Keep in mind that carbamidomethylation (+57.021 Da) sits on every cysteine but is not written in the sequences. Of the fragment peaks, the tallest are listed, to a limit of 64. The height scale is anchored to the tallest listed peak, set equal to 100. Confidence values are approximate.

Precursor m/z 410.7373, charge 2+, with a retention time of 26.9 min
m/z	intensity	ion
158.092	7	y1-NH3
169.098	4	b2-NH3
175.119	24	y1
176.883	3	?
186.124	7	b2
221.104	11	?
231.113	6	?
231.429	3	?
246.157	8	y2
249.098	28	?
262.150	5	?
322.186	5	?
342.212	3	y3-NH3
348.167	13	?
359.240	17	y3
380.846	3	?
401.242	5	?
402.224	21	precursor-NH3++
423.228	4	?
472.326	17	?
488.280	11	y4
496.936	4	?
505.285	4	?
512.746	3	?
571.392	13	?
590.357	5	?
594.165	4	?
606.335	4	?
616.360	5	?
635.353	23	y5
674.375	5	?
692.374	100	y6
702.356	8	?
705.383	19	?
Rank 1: KGFEIAR [0.99]
Molecular formula: C37H61N11O10
Theoretical neutral mass: 819.4603 Da
Precursor error: -0.3 ppm
Explained intensity: 56%
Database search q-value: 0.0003
Protein's organism: Aquifex aeolicus

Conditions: The biological source of the sample is Aquifex aeolicus. Recorded for this sample: strain: VF5; material: cells; medium: SME mineral medium with H2/CO2 and thiosulfate; time: late exponential phase; extract: soluble fraction. The protein sample was treated with trypsin for digestion. The peptide ions were fragmented by HCD; the mass spectrometer was Q Exactive.